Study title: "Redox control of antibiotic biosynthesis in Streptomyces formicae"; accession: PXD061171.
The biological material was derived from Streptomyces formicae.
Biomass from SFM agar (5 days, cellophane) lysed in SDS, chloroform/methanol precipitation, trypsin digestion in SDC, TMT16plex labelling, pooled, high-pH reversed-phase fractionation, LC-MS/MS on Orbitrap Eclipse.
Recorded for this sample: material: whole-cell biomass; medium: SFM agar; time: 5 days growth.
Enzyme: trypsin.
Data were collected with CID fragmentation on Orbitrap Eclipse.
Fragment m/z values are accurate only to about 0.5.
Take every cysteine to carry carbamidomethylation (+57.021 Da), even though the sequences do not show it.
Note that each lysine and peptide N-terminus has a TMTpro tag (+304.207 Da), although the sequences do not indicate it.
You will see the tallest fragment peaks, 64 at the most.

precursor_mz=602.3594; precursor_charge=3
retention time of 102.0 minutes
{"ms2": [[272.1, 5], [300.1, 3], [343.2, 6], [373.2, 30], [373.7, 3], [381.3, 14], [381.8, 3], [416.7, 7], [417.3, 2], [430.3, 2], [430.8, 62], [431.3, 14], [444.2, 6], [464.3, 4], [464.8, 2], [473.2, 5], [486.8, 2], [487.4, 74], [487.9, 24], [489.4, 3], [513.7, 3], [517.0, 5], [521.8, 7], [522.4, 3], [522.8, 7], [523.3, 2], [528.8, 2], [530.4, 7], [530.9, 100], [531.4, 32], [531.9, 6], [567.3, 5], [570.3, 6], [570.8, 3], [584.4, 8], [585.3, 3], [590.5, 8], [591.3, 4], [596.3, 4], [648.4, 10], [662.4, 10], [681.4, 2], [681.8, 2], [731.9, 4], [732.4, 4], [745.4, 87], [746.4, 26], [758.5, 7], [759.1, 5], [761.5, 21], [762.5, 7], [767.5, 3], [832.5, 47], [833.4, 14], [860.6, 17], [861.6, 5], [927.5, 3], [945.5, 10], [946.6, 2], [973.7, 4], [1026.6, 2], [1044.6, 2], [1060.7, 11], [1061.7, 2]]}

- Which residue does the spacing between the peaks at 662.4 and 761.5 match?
  It works out to 99.1, which fits valine (V) (residue mass 99.1).

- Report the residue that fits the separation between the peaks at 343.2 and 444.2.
  A residue mass of 101.0, that of threonine (T), matches the observed gap of 101.0.

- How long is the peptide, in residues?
  Its length is 14 residues.

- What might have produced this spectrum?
  FPLVVLSPGFTAPR
Estimated confidence: 0.99

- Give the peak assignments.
  y2 272.1 | y3 343.2 | y7²⁺ 373.2 | b4²⁺ 381.3 | y8²⁺ 416.7 | b5²⁺ 430.8 | y4 444.2 | y9²⁺ 473.2 | b6²⁺ 487.4 | y10²⁺ 522.8 | b7²⁺ 530.9 | y6 648.4 | b3 662.4 | b10²⁺ 681.4 | y7 745.4 | y7 iso1 746.4 | b4 761.5 | b4 iso1 762.5 | b12²⁺ 767.5 | y8 832.5 | y8 iso1 833.4 | b5 860.6 | b5 iso1 861.6 | y9 945.5 | y9 iso1 946.6 | b6 973.7 | y10-H2O 1026.6 | y10 1044.6 | b7 1060.7 | b7 iso1 1061.7

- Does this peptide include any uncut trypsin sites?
  The peptide contains none.

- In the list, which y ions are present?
  y2, y3, y4, y6, y7, y8, y9 and y10.